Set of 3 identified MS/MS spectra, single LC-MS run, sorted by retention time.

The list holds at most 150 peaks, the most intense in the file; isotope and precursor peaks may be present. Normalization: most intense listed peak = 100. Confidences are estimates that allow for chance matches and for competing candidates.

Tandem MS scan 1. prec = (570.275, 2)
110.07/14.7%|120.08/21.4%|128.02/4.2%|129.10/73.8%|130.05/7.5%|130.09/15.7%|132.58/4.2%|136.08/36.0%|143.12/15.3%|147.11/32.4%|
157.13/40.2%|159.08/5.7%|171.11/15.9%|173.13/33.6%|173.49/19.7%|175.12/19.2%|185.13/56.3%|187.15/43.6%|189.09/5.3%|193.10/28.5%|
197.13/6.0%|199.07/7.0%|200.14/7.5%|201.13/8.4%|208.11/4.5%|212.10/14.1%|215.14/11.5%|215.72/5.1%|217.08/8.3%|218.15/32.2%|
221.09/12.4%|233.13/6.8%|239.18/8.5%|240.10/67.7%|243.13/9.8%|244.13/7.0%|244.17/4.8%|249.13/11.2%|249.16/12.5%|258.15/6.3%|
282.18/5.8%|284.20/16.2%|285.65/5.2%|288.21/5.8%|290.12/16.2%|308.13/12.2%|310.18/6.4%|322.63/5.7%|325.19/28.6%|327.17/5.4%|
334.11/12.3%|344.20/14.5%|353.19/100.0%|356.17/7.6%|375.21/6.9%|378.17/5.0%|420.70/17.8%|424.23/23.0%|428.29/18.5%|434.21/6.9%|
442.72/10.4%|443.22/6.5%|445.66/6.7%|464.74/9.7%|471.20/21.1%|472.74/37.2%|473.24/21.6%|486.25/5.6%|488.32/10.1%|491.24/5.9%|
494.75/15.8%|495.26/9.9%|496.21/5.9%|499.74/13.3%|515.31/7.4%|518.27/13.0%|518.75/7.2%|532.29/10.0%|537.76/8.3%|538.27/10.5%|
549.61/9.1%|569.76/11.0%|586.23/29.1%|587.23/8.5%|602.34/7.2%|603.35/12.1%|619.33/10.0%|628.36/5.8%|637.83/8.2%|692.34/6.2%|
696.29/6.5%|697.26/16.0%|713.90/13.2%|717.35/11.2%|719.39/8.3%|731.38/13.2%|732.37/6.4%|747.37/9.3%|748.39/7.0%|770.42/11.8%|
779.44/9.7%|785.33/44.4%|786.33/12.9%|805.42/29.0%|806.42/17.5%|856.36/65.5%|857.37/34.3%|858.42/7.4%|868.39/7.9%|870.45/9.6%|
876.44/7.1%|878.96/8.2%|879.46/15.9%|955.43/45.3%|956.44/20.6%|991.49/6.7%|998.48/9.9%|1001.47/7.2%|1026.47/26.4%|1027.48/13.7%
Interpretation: IAVAAQN[+0.9840]C[+58.0055]YK
Estimated probability: 0.99
Mods: deamidation on N7 and carboxymethylation on C8; Calculated mass: 1138.5329 Da; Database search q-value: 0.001; Organism: Mus musculus
Peak labels: 129.10 y1-H2O, 130.09 y1-NH3, 136.08 imm(Y), 147.11 y1, 157.13 a2, 185.13 b2, 284.20 b3, 310.18 y2, 471.20 y3, 586.23 y4, 587.23 y4 isotope, 697.26 y5-NH3, 785.33 y6, 786.33 y6 isotope, 856.36 y7, 857.37 y7 isotope, 955.43 y8, 956.44 y8 isotope, 1026.47 y9, 1027.48 y9 isotope

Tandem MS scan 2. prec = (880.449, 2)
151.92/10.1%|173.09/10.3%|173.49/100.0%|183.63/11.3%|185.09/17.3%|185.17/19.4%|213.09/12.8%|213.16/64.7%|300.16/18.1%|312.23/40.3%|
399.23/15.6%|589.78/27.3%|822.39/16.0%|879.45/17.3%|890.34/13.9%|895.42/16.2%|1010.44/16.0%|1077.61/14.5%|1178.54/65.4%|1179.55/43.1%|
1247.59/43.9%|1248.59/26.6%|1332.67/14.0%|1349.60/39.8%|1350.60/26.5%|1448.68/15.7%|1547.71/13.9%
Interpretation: VIVVGNPAN[+0.9840]TNC[+58.0055]LTASK
Estimated probability: 0.85
Lower-ranked matches: something unlisted (0.15)
Mods: deamidation on N9 and carboxymethylation on C12; Calculated mass: 1758.8822 Da; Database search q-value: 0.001; Organism: Mus musculus
Peak labels: 173.09 int(TA), 185.17 a2, 213.16 b2, 312.23 b3, 589.78 y11++, 822.39 y16-NH3++, 895.42 y8, 1010.44 y9, 1178.54 y11, 1179.55 y11 isotope, 1349.60 y13, 1350.60 y13 isotope, 1448.68 y14

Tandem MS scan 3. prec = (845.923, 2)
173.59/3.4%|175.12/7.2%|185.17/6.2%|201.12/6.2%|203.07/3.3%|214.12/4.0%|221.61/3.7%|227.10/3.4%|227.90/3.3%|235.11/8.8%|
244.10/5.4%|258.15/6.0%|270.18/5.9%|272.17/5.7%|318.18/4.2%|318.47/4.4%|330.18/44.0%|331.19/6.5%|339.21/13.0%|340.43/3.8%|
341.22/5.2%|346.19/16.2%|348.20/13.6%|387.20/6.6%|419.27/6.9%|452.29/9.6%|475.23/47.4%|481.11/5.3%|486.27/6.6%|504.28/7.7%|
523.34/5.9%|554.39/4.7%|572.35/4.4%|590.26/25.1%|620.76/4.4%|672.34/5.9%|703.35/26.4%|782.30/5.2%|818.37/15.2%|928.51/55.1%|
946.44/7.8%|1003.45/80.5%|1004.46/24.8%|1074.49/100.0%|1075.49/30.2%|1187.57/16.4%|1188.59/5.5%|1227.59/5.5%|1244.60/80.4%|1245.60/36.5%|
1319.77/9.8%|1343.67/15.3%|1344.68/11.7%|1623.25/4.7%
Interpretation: FSLVGIAGQDLN[+0.9840]EGNR
Estimated probability: 0.99
Mods: deamidation on N12; Calculated mass: 1689.8322 Da; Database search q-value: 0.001; Organism: Mus musculus
Peak labels: 175.12 y1, 201.12 int(SL), 235.11 b2, 244.10 int(QD), 270.18 int(LVG), 330.18 b3-H2O, 331.19 b3-H2O isotope, 341.22 int(VGIA), 346.19 y3, 348.20 b3, 475.23 y4, 486.27 b5-H2O, 504.28 b5, 590.26 y5, 672.34 y13++, 703.35 y6, 818.37 y7, 946.44 y8, 1003.45 y9, 1004.46 y9 isotope, 1074.49 y10, 1075.49 y10 isotope, 1187.57 y11, 1244.60 y12, 1245.60 y12 isotope, 1343.67 y13, 1344.68 y13 isotope

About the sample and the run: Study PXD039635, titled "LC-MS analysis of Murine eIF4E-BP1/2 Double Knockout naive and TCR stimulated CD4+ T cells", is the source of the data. The biological source of the sample is Mus musculus. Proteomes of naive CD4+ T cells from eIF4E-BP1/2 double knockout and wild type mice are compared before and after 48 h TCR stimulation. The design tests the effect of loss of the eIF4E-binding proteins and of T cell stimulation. Sorted naive CD4+ T cells lysed in RIPA, run into a stacking gel band, reduced, alkylated, trypsin digested; nanoLC (C18, 3 h gradient) on Orbitrap Fusion, HCD. The sample: material: CD4+ T cells. The proteins were cleaved with trypsin. Spectra from Orbitrap Fusion.